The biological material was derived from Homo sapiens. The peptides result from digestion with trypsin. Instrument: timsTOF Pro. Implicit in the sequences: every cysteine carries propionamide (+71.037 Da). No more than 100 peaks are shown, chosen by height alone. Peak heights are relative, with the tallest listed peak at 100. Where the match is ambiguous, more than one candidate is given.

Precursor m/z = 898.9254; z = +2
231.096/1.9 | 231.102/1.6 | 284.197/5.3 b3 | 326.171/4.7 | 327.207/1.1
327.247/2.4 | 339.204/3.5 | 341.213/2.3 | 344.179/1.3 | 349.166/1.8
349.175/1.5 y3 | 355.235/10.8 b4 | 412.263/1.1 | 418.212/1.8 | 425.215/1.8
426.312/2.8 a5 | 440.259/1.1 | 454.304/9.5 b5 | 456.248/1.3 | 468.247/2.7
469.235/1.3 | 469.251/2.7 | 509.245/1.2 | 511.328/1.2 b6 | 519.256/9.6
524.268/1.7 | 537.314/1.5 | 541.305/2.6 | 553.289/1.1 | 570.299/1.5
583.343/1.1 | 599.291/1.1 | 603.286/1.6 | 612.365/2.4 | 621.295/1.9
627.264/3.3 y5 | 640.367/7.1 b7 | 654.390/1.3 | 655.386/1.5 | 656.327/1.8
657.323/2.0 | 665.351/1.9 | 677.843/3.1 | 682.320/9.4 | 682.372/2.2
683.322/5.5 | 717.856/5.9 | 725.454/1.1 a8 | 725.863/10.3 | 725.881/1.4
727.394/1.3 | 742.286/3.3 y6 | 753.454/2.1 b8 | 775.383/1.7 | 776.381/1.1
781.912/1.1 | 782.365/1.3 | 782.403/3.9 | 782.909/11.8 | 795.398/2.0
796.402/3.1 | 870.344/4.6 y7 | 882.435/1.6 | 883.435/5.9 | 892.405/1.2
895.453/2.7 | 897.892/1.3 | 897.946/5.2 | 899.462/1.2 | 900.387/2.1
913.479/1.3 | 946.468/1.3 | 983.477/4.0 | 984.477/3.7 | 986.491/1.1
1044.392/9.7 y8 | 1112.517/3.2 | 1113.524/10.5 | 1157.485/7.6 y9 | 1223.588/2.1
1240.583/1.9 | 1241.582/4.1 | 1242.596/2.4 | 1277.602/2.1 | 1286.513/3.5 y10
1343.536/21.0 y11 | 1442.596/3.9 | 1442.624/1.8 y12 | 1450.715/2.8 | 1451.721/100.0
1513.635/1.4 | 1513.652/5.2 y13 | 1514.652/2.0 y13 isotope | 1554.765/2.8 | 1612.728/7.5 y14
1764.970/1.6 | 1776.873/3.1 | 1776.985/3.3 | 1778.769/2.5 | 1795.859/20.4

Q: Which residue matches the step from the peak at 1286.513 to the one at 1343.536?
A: The spacing comes out at 57.023. That corresponds to glycine (G), residue mass 57.021.

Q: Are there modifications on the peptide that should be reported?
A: No modifications to list.

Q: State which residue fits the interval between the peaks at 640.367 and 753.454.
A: The gap is 113.087, which matches leucine or isoleucine (L/I), residue mass 113.084.

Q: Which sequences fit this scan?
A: ALVAVGEICQDYDSDK, probability 99%

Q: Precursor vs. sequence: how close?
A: The deviation from the calculated m/z of 898.9222 is +3.6 ppm.